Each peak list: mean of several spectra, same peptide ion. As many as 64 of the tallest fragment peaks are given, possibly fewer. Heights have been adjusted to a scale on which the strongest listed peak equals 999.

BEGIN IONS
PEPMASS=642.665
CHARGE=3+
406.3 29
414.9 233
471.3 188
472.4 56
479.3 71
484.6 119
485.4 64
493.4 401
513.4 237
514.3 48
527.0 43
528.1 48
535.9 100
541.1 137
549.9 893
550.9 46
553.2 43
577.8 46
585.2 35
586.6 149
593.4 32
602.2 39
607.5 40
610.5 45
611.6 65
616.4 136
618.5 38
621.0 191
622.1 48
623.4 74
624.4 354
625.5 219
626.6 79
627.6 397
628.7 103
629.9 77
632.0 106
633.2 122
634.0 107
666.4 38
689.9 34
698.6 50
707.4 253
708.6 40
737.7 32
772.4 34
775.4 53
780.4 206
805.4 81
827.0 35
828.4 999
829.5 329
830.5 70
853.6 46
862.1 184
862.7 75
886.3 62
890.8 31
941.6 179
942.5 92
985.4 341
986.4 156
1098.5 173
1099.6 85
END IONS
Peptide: DVTHSTMNVIWEPVLGK
Match confidence: very high
Alternatives: none close
Calculated mass: 1924.9717 Da
Explained intensity: 60%
Order taken from the database: D1-M7, W11-E12, P13-V14, G16-K17
Marked peaks:
414.9: y7++
471.3: y8++
493.4: b9++
513.4: y5
514.3: y5 iso1
549.9: b10++
577.8: y10++
624.4: y6-H2O
707.4: b12++
772.4: b7
805.4: b14++
828.4: y7
829.5: y7 iso1
862.1: b15++
886.3: b8
941.6: y8
942.5: y8 iso1
985.4: b9
986.4: b9 iso1
1098.5: b10
1099.6: b10 iso1

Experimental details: The sample was prepared from Rattus norvegicus. Fragment ions were generated by CID. Fragment masses are of low resolution, good to about 0.5 m/z.